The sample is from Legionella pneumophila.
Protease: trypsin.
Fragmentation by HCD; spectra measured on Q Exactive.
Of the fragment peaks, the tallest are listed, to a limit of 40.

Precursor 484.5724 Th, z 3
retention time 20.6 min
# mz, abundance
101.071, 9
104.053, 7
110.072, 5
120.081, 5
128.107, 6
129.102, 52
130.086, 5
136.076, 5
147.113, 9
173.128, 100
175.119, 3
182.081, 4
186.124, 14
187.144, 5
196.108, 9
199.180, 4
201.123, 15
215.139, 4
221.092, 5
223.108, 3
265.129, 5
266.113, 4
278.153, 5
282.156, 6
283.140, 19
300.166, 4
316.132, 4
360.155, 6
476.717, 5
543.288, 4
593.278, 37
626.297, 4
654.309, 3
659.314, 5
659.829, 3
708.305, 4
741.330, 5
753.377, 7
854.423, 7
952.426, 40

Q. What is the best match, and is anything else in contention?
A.
1. TVNGKPFDPSMMK, probability 99%

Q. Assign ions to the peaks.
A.
- imm M, 104.053
- imm F, 120.081
- y1-H2O, 129.102
- y1-NH3, 130.086
- y1, 147.113
- a2, 173.128
- int. GK, 186.124
- b2, 201.123
- y2, 278.153
- int. NGK, 300.166
- int. PSM, 316.132
- int. PFD, 360.155
- y8++, 476.717
- y5, 593.278
- y11++, 626.297
- y6, 708.305
- y8, 952.426

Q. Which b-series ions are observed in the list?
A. b2.

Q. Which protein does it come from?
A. DUF945 domain-containing protein (JBK99_07375, A0A4V4P5E0), residues 480 to 492 (other genes whose proteins hold it: 5).

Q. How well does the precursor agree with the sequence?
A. A theoretical m/z of 484.5722 puts the error at +0.4 ppm.

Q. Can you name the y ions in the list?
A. y1, y2, y5, y6, y8 and y11.